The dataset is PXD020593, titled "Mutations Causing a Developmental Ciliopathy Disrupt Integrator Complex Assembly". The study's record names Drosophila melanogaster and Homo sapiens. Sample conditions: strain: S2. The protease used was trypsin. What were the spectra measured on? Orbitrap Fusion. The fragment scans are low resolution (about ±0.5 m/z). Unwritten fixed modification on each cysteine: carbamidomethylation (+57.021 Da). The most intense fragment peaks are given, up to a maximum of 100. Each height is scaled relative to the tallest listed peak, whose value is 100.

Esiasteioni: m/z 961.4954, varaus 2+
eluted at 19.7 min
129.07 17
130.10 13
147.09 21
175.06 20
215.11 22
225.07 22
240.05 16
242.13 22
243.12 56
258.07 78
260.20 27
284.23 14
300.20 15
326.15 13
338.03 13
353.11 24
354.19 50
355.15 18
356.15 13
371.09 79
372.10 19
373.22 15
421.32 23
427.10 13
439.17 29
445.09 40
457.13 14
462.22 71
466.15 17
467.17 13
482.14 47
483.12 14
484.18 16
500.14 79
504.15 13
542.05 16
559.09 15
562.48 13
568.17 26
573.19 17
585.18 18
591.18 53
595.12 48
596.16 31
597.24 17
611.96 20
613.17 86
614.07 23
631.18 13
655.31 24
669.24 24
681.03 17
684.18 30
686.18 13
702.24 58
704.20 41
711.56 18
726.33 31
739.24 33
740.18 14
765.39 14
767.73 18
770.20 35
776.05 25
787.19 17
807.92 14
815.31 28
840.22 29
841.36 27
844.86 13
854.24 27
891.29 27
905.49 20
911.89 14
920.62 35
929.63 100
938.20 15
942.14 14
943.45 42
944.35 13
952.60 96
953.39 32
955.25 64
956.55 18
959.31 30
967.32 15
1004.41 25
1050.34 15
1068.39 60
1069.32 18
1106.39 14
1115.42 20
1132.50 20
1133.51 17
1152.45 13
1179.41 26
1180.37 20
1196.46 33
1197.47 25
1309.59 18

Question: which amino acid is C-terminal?
K, that is, lysine.

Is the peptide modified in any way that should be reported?
Yes (oxidation on M13).

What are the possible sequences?
  ELEQLIQLNATTM[Oxidation]HHK, 99%

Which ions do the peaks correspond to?
952.60 [p-H2O^2] | 613.17 [b5] | 500.14 [b4] | 955.25 [y8] | 1068.39 [y9] | 243.12 [b2] | 595.12 [b5-H2O] | 482.14 [b4-H2O] | 770.20 [y6] | 1196.46 [y10] | 726.33 [b6] | 854.24 [b7] | 568.17 [y4] | 1179.41 [y10-NH3] | 1197.47 [y10 iso1] | 655.31 [y11^2] | 669.24 [y5] | 614.07 [b5 iso1] | 215.11 [a2] | 225.07 [b2-H2O] | 147.09 [y1] | 1180.37 [y10-NH3 iso1] | 372.10 [b3] | 1069.32 [y9 iso1] | 585.18 [a5] | 1309.59 [y11] | 1152.45 [b10]

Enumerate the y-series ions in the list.
y1, y4, y5, y6, y8, y9, y10 and y11.

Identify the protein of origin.
Protein asunder (Asun, Q9VEX5, Drosophila melanogaster), residues 540 to 555.